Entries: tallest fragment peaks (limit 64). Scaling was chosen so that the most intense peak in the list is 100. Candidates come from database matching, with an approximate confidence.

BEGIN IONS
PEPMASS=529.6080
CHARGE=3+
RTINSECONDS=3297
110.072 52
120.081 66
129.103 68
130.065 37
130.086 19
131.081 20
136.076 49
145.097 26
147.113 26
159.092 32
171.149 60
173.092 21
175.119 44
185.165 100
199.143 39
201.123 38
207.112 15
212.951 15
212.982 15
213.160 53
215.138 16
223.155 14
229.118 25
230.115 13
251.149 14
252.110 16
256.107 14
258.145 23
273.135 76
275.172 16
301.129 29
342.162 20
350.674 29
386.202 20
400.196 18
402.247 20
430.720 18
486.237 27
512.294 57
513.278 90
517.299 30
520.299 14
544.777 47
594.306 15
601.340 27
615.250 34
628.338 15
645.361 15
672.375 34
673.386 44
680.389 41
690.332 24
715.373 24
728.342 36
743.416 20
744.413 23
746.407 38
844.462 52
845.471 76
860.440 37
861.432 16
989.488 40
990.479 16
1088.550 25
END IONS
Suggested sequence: NWVVVEGLNTHYR
Posterior probability: 95%
Mods: none; Precursor mass error: +1.3 ppm; Source protein: Large ribosomal subunit protein uL24m (MRPL24, Q3SYS0); Species: Bos taurus; Neutral mass: 1585.802 Da; Order not fixed by the main ion series: N1-W2, G7-L8, N9-Y12
Interpreted peaks:
ion	m/z
immonium H	110.07
immonium Y	136.08
immonium W	159.09
y1	175.12
a2	273.14
b2	301.13
int(GLNT)	386.20
b3	400.20
y7++	430.72
y8-H2O++	486.24
y9++	544.78
y10++	594.31
y5	690.33
y7	860.44
y8	989.49
y9	1088.55

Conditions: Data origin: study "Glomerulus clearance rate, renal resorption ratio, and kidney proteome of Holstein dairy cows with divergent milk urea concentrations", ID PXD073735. This sample is of Bos taurus origin. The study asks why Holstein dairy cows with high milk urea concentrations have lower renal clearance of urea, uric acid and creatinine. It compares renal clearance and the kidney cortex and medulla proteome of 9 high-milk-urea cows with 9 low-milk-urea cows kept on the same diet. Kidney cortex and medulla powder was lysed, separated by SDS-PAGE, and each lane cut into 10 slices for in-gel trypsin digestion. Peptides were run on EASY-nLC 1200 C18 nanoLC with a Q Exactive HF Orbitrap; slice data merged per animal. Sample conditions: strain: German Holstein; material: kidney cortex and medulla; medium: total mixed ration, 15% crude protein. The protein sample was treated with trypsin for digestion. Acquisition was done on Q Exactive HF.